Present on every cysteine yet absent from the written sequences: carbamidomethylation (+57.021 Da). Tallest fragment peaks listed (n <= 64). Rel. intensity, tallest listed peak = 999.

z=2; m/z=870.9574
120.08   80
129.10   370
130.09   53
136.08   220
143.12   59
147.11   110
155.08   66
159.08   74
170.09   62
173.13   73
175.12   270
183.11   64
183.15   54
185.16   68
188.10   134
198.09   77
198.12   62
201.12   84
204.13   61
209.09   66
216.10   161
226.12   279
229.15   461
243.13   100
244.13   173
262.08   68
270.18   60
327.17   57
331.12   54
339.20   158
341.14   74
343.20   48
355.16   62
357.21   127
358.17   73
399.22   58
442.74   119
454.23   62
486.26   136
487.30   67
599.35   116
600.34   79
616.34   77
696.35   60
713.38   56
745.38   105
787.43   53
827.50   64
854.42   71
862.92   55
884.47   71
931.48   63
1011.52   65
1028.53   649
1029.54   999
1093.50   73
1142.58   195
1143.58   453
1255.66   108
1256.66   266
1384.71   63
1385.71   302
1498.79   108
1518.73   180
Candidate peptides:
1. DKLELNPSVEEGGVVR (near certain, 99%)
PTMs: none
Calculated mass: 1739.9054 Da
Matched intensity: 32%
Backbone bonds with an ion: 10 of 15
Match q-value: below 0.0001
Observed mass: 1739.900 Da
Assignments: y10 at 1028.53 | b2-H2O at 226.12 | y1 at 175.12 | y11 at 1142.58 | b2 at 244.13 | b3-H2O at 339.20 | b4 at 486.26 | b3 at 357.21 | b5 at 599.35 | y12 at 1255.66 | y7 at 745.38 | y6 at 616.34 | y5 at 487.30 | y10-NH3 at 1011.52 | y13 at 1384.71 | y9 at 931.48 | int ELNP at 454.23 | b6-NH3 at 696.35 | b6 at 713.38

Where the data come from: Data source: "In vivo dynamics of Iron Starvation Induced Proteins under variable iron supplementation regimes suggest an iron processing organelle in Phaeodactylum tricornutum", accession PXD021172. The origin of the sample is Phaeodactylum tricornutum. The sample: material: cells. Digestion of the proteins employed trypsin. Data were collected on Q Exactive Plus.